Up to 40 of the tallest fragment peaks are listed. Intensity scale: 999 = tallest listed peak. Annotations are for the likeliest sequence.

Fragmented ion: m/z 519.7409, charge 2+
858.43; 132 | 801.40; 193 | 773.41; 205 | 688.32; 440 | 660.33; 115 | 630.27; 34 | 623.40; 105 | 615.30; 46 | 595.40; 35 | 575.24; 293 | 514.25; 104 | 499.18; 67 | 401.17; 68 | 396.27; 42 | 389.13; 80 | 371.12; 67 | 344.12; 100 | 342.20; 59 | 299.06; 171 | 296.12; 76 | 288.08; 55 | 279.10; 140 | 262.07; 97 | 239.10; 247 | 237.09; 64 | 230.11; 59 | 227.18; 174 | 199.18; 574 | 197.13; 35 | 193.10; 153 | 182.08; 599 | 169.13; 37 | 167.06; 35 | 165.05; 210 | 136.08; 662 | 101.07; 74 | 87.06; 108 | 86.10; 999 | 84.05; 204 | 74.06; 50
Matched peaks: 182.08 -> y1 +Y | 296.12 -> y2 +N | 227.18 -> b2 +LL | 342.20 -> b3 +D | 514.25 -> b5 +GD | 615.30 -> b6 +T | 279.10 -> y2-NH3 | 199.18 -> a2 | 230.11 -> int. TQ | 288.08 -> int. DGD | 389.13 -> int. DGDT | 401.17 -> int. LDGD | 74.06 -> T immonium | 84.05 -> Q-NH3 immonium | 86.10 -> L/I immonium | 87.06 -> N immonium | 101.07 -> Q immonium | 136.08 -> Y immonium
Peptide: LLDGDTQNY - 0.99
Mass error: +0.7 ppm
Backbone bonds with an ion: 6 of 8
Source protein: BTB/POZ domain-containing protein 9 (BTBD9, Q96Q07)
Position in protein: 295-303
Taxon: Homo sapiens

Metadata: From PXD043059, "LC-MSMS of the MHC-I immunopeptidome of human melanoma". Organism(s): Homo sapiens. Sample details: extract: MHC class I immunoprecipitated peptides. Enzyme: none (no digestion step). Mass spectrometer: orbitrap.